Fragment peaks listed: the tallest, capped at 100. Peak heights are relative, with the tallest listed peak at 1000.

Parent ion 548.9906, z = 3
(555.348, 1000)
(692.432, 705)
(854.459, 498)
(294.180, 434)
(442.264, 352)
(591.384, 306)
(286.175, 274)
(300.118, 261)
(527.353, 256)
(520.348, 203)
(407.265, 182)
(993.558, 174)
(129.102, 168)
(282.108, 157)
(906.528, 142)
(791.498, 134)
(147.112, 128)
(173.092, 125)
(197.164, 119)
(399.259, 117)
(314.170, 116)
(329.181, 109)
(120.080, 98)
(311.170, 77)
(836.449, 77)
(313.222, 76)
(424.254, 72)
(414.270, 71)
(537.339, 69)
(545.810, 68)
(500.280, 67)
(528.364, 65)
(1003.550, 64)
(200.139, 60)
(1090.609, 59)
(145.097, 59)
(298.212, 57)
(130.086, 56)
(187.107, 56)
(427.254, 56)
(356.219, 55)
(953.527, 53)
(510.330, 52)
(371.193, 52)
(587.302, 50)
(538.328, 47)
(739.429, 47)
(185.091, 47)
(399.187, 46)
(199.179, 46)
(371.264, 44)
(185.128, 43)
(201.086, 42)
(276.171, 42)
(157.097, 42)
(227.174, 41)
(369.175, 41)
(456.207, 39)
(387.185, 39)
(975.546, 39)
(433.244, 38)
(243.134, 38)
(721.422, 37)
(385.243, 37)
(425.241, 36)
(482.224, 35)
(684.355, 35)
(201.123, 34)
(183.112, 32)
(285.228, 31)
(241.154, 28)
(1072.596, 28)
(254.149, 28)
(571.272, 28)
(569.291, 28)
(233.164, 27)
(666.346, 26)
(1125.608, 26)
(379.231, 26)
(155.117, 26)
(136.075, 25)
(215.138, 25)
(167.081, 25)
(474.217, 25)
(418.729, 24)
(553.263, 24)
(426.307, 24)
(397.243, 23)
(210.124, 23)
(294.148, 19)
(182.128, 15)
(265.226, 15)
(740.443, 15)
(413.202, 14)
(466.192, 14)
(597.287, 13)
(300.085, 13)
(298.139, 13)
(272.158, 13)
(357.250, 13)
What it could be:
  KAELLPSDVTALIFK, confident
Formula: C77H129N17O22; Precursor error: +0.1 ppm; Bonds covered: 13 of 14; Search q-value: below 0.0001; Species: Mytilus edulis
Peak labels: 147.112 y1 | 294.180 y2 | 407.265 y3 | 520.348 y4 | 591.384 y5 | 692.432 y6 | 791.498 y7 | 906.528 y8 | 993.558 y9 | 1090.609 y10 | 545.810 y10++ | 200.139 b2 | 329.181 b3 | 442.264 b4 | 555.348 b5 | 739.429 b7 | 854.459 b8 | 953.527 b9 | 1125.608 b11 | 129.102 y1-H2O | 130.086 y1-NH3 | 276.171 y2-H2O | 975.546 y9-H2O | 1072.596 y10-H2O | 182.128 b2-H2O | 183.112 b2-NH3 | 311.170 b3-H2O | 424.254 b4-H2O | 425.241 b4-NH3 | 537.339 b5-H2O | 721.422 b7-H2O | 836.449 b8-H2O | 418.729 b8-H2O++ | 414.270 a4 | 527.353 a5 | 145.097 internal TA-CO | 157.097 internal PS-CO | 167.081 internal PS-H2O | 173.092 internal TA | 185.091 internal PS | 185.128 internal AL | 199.179 internal LL-CO | 201.086 internal AE | 201.123 internal VT | 215.138 internal EL-CO | 227.174 internal LL | 243.134 internal EL | 254.149 internal VTA-H2O | 272.158 internal VTA | 282.108 internal PSD-H2O | 286.175 internal TAL | 298.212 internal ALI | 300.118 internal PSD | 314.170 internal AEL | 356.219 internal ELL | 385.243 internal VTAL | 387.185 internal DVTA | 399.187 internal PSDV | 399.259 internal TALI | 413.202 internal LPSD | 427.254 internal AELL | 571.272 internal PSDVTA | 120.080 immonium F

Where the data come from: organism=Mytilus edulis. Peptides were produced with trypsin as the protease. Instrument: Q Exactive.